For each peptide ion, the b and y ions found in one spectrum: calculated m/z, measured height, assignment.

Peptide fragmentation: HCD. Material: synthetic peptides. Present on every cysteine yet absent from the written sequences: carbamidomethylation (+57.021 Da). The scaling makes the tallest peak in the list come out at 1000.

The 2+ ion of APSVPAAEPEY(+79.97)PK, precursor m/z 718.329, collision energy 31
{169.097, 130} b2;
{244.166, 40} y2;
{256.129, 230} b3;
{355.198, 130} b4;
{487.195, 40} y3;
{541.234, 190} y9^2;
{590.768, 30} y10^2;
{682.810, 20} y12^2;
{713.291, 350} y5;
{842.333, 30} y6;
{913.370, 90} y7;
{984.407, 70} y8;
{1081.460, 1000} y9;
{1180.529, 20} y10;
{1267.561, 50} y11

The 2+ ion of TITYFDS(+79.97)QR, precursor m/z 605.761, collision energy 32
{175.119, 530} y1;
{215.139, 1000} b2;
{303.178, 360} y2;
{316.187, 270} b3;
{585.203, 120} y4;
{732.271, 630} y5;
{895.335, 310} y6;
{996.382, 910} y7

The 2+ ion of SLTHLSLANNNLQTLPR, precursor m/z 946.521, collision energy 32
{175.119, 60} y1;
{201.123, 70} b2;
{272.172, 240} y2;
{302.171, 30} b3;
{385.256, 90} y3;
{412.237, 30} b8^2;
{439.230, 490} b4;
{486.303, 100} y4;
{552.314, 390} b5;
{614.362, 70} y5;
{639.346, 190} b6;
{727.446, 40} y6;
{752.430, 60} b7;
{795.939, 200} y14^2;
{823.467, 70} b8;
{841.489, 70} y7;
{846.463, 80} y15^2;
{937.510, 80} b9;
{955.532, 120} y8;
{1051.553, 20} b10;
{1069.575, 320} y9;
{1140.612, 540} y10;
{1165.596, 30} b11;
{1253.696, 280} y11;
{1278.680, 20} b12;
{1340.728, 1000} y12;
{1453.812, 380} y13;
{1507.786, 10} b14;
{1590.871, 40} y14;
{1691.919, 20} y15

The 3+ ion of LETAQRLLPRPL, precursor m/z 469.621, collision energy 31
{132.102, 20} y1;
{229.155, 50} y2;
{243.134, 120} b2;
{482.309, 110} y4;
{496.822, 20} y8^2;
{532.340, 100} y9^2;
{582.864, 1000} y10^2;
{595.393, 10} y5;
{638.380, 180} b11^2;
{647.385, 540} y11^2;
{708.477, 10} y6;
{812.462, 20} b7

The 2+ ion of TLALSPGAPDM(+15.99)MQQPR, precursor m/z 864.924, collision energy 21
{215.139, 40} b2;
{272.172, 80} y2;
{286.176, 210} b3;
{399.260, 160} b4;
{486.292, 460} b5;
{583.345, 10} b6;
{622.282, 950} y11^2;
{640.366, 30} b7;
{665.798, 390} y12^2;
{711.404, 360} b8;
{722.340, 160} y13^2;
{757.858, 120} y14^2;
{806.365, 30} y6;
{1018.444, 580} y8;
{1089.482, 50} y9;
{1146.503, 60} y10;
{1243.556, 1000} y11;
{1330.588, 220} y12;
{1457.676, 30} b14

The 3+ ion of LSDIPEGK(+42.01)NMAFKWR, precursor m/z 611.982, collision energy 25
{201.123, 50} b2;
{316.150, 150} b3;
{429.234, 40} b4;
{590.308, 30} y9^2;
{654.830, 20} y10^2;
{703.356, 1000} y11^2;
{759.898, 60} y12^2;
{817.411, 160} y13^2;
{860.927, 140} y14^2;
{952.482, 10} y7

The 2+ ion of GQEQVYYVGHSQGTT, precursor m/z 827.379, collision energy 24
{120.066, 40} y1;
{186.087, 500} b2;
{221.113, 70} y2;
{315.130, 290} b3;
{406.193, 40} y4;
{443.188, 260} b4;
{475.222, 30} y9^2;
{493.225, 70} y5;
{542.257, 530} b5;
{630.284, 150} y6;
{687.306, 870} y7;
{688.815, 40} b12^2;
{705.320, 230} b6;
{717.326, 70} b13^2;
{734.839, 70} y13^2;
{767.850, 120} b14^2;
{786.374, 450} y8;
{868.384, 150} b7;
{949.437, 630} y9;
{967.452, 180} b8;
{1024.473, 30} b9;
{1112.501, 1000} y10;
{1161.532, 40} b10;
{1211.569, 320} y11;
{1248.564, 40} b11;
{1339.628, 110} y12;
{1376.623, 80} b12;
{1433.644, 40} b13;
{1468.670, 100} y13

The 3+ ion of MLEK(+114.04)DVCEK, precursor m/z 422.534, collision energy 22
{147.113, 60} y1;
{245.132, 210} b2;
{268.131, 30} y4^2;
{276.155, 50} y2;
{308.660, 50} b4^2;
{366.173, 50} b5^2;
{374.174, 40} b3;
{415.707, 20} b6^2;
{436.186, 340} y3;
{446.713, 150} y6^2;
{511.235, 430} y7^2;
{535.254, 170} y4;
{567.777, 1000} y8^2;
{650.281, 270} y5;
{731.339, 40} b5;
{892.419, 100} y6;
{1021.462, 10} y7